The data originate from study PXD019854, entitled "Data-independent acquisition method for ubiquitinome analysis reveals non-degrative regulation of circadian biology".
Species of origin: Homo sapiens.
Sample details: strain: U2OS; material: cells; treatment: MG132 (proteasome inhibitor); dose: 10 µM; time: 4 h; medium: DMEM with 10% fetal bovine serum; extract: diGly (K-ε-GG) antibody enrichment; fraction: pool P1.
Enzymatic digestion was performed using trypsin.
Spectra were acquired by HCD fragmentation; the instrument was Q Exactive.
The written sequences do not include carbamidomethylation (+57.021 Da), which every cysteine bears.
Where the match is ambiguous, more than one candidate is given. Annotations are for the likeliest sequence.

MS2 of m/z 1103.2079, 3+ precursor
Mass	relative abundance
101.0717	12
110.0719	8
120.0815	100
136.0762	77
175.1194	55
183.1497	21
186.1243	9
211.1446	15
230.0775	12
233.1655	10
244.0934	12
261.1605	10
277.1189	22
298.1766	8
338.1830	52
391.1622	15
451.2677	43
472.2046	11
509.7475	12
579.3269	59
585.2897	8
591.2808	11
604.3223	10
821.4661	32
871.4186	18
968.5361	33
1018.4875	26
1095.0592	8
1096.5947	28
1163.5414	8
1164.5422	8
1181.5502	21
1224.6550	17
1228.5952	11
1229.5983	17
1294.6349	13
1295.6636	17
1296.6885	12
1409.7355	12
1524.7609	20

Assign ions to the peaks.
175.1194  y1
338.1830  y2
451.2677  y3
579.3269  y4
821.4661  y5
968.5361  y6
1096.5947  y7
1224.6550  y8
1409.7355  y10
1524.7609  y11
211.1446  b2
298.1766  b3
585.2897  b6
871.4186  b9
1018.4875  b10
1181.5502  b11
1294.6349  b12
604.3223  y8-NH3++
1163.5414  b11-H2O
183.1497  a2
230.0775  internal DN
233.1655  internal LF-CO
244.0934  internal EN
261.1605  internal LF
277.1189  internal FE
391.1622  internal FEN
472.2046  internal PSTGE
101.0717  Imm-Q
120.0815  Imm-F
136.0762  Imm-Y
1164.5422  b11-H2O M+1

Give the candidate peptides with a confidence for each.
1. LPSTGEGTQFYLFENVDNAQQFK[+114.0429]QLYR (confidence 0.99)

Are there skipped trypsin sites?
It has none.

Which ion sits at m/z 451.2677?
The ion y3 accounts for m/z 451.2677: the last 3 residues (LYR), charge 1+.

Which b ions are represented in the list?
b2, b3, b6, b9, b10, b11 and b12.